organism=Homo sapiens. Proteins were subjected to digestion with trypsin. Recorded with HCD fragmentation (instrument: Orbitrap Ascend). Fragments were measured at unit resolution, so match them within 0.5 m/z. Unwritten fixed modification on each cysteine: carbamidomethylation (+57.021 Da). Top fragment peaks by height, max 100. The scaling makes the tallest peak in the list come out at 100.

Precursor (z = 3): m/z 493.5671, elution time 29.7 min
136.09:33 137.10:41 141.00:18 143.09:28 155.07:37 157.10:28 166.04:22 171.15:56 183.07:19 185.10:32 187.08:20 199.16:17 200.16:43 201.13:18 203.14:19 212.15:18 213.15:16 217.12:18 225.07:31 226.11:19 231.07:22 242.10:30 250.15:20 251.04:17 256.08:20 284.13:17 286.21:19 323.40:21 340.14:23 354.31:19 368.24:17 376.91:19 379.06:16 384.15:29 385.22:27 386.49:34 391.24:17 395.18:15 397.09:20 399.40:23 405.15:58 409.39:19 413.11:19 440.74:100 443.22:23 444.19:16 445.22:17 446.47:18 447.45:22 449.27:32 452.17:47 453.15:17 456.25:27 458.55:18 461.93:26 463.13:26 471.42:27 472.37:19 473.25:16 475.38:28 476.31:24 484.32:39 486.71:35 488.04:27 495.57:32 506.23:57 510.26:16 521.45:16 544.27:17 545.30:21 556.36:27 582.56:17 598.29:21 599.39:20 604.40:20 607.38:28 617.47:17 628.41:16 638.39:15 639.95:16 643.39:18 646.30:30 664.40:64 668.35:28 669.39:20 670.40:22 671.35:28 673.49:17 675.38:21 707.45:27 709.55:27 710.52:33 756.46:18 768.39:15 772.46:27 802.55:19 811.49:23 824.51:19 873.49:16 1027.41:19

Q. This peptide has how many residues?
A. Length: 13 residues.

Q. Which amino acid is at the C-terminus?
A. R = arginine.

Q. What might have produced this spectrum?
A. NISHDTFGTTYGR(+10.01), 0.99

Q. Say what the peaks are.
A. y1 at 185.10, y2 at 242.10, y3 at 405.15, y4 at 506.23, y5 at 607.38, y6 at 664.40, y9 at 1027.41, b4 at 452.17, b5^2+ at 284.13, b6 at 668.35, y2-NH3 at 225.07, a2 at 200.16, Y immonium at 136.09, b4 iso1 at 453.15

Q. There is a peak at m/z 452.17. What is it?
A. The ion b4 accounts for m/z 452.17: the first 4 residues (NISH), charge 1+.

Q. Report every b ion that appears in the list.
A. b4, b5 and b6.

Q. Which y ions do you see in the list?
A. y1, y2, y3, y4, y5, y6 and y9.